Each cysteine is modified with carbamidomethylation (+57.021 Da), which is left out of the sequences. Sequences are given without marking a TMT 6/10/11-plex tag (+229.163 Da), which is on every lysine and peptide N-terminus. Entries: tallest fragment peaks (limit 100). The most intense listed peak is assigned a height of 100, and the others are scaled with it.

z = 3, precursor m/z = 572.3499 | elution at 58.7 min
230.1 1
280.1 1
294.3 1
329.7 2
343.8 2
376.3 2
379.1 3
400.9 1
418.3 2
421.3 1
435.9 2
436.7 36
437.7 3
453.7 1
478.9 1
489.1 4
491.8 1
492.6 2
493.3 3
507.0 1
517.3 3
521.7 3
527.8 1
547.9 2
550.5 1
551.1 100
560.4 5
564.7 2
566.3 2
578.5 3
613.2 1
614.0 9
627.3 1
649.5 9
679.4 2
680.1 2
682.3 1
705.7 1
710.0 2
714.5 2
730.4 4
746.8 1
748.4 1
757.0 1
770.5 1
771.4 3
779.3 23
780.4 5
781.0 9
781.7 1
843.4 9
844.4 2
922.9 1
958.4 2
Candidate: KVADIGLAAWGR (0.99)
Modified residues: only the fixed ones
Formula: C73[13C]8H133N19[15N]2O19
Calculated monoisotopic mass: 1714.0296 Da
Error: -1.0 ppm
Explained intensity: 33%
Backbone bonds with an ion: 8 of 11
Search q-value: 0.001
Observed mass: 1714.028 Da
Residues whose order the peaks leave open: A3-D4, W10-R12
Peak labels: 343.8 b2++, 436.7 b4++, 489.1 y4, 493.3 b5++, 521.7 b6++, 560.4 y5, 564.7 y11++, 566.3 precursor-H2O+++, 578.5 b7++, 614.0 b8++, 649.5 b9++, 730.4 y7, 843.4 y8, 844.4 y8 M+1

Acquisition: The study's record names Homo sapiens and Mus musculus. The study asks how the CTLH (GID) ubiquitin ligase complex, directed by YPEL5, eliminates RNA-regulatory proteins during late erythropoiesis. These runs are the 12 basic reversed-phase fractions of one TMT-multiplexed proteomics experiment on sorted blood reticulocytes, apparently comparing mice deficient in UBE2H or MAEA (CTLH pathway components) with controls. Conditions of this sample: material: sorted blood reticulocytes; method: TMT multiplexed, SPS-MS3 with FAIMS; fraction: BPRP fraction 07. The digesting enzyme was trypsin. Which fragmentation method? CID. Fragments were measured at unit resolution, so match them within 0.5 m/z.